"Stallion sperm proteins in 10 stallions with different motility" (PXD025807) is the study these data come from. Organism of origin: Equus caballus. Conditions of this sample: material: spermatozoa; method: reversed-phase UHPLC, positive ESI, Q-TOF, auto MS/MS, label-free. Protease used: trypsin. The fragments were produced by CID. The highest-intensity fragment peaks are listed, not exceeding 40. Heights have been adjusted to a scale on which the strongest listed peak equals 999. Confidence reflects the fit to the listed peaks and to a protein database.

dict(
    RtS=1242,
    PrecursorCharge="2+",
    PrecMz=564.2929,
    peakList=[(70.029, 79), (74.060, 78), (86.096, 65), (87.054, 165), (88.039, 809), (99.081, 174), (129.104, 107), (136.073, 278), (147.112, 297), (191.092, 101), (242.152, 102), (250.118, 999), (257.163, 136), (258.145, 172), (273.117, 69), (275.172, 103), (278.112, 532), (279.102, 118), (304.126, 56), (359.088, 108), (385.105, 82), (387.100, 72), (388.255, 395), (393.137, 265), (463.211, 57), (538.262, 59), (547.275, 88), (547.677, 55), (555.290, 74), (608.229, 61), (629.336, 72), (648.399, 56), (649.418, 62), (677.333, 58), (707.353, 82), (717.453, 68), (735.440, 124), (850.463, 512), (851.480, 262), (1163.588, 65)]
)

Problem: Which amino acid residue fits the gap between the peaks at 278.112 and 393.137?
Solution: The spacing comes out at 115.025. That corresponds to aspartate (D), residue mass 115.027.

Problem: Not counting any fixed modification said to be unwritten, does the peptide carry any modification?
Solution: Negative.

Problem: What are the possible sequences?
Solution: NYDSFLLQK, probability 99%

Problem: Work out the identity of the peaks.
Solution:
250.118 a2
88.039 immonium D
278.112 b2
850.463 y7
388.255 y3
147.112 y1
136.073 immonium Y
393.137 b3
258.145 y2-NH3
87.054 a1
735.440 y6
275.172 y2
555.290 precursor-H2O^2
86.096 immonium L/I
648.399 y5

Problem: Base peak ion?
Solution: You are looking at a2 at m/z 250.118, which corresponds to the first 2 residues (NY), charge 1+, minus CO.

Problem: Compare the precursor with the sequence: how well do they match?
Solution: Referenced to the computed m/z of 564.2902, the error is +4.8 ppm.

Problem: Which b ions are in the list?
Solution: b2 and b3.

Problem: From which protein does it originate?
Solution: BTB domain-containing protein (LOC100065102, F6SXM0), residues 9 to 17 (not unique: other genes encoding it, 2).